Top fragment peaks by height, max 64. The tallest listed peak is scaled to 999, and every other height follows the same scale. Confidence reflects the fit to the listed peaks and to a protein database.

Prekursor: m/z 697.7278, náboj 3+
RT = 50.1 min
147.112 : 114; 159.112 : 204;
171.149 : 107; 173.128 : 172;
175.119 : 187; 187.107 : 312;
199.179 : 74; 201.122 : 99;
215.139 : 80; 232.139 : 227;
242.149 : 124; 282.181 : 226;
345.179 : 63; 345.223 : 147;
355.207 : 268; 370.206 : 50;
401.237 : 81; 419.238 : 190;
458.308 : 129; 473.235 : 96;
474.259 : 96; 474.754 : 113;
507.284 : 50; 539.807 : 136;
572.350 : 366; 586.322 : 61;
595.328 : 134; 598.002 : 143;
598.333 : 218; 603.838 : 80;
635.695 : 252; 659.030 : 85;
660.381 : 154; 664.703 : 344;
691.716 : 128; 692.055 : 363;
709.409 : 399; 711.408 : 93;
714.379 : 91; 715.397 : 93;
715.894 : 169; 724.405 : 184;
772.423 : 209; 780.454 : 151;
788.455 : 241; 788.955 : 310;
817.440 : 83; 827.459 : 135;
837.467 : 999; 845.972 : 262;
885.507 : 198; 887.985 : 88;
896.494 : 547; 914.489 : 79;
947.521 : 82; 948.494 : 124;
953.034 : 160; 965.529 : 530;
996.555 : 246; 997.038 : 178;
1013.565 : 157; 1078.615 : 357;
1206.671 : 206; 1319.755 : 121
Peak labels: a2 at 159.112; int. SI-CO at 173.128; y1 at 175.119; b2 at 187.107; int. SI at 201.122; int. IT at 215.139; y2 at 232.139; int. QI at 242.149; b3-H2O at 282.181; int. TDK at 345.179; y3 at 345.223; y6 2+ at 355.207; int. QIQ at 370.206; b4 at 401.237; y8 2+ at 419.238; y4 at 458.308; int. TDKQ at 473.235; y9-NH3 2+ at 474.754; b9 2+ at 507.284; y10 2+ at 539.807; y5 at 572.350; y11-NH3 2+ at 595.328; y16 3+ at 598.002; y16 3+ M+1 at 598.333; y11 2+ at 603.838; y17 3+ at 635.695; y12 2+ at 660.381; y18 3+ at 664.703; parent-H2O 3+ at 691.716; parent-NH3 3+ at 692.055; y6 at 709.409; y13-NH3 2+ at 715.894; y13 2+ at 724.405; b7 at 772.423; y7 at 780.454; y14 2+ at 788.455; y14 2+ M+1 at 788.955; b15 2+ at 817.440; y8 at 837.467; y15 2+ at 845.972; b8 at 885.507; y16-NH3 2+ at 887.985; y16 2+ at 896.494; y9-NH3 at 948.494; y17 2+ at 953.034; y9 at 965.529; y18 2+ at 996.555; b9 at 1013.565; y10 at 1078.615; y11 at 1206.671; y12 at 1319.755
What it could be:
1) VSITDKQIQLQGAHNIIGR	99%
Mods: none; Chemical formula: C90H155N29O28; Calculated monoisotopic mass: 2090.1596 Da; Explained intensity: 89%; Bonds covered: 18 of 18; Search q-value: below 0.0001; Organism: Nasonia vitripennis; Order not fixed by the main ion series: none

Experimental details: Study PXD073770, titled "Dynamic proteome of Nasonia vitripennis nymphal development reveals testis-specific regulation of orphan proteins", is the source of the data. The sample analysed here came from Nasonia vitripennis. Protease used: trypsin. The measurements were made on Q Exactive HF.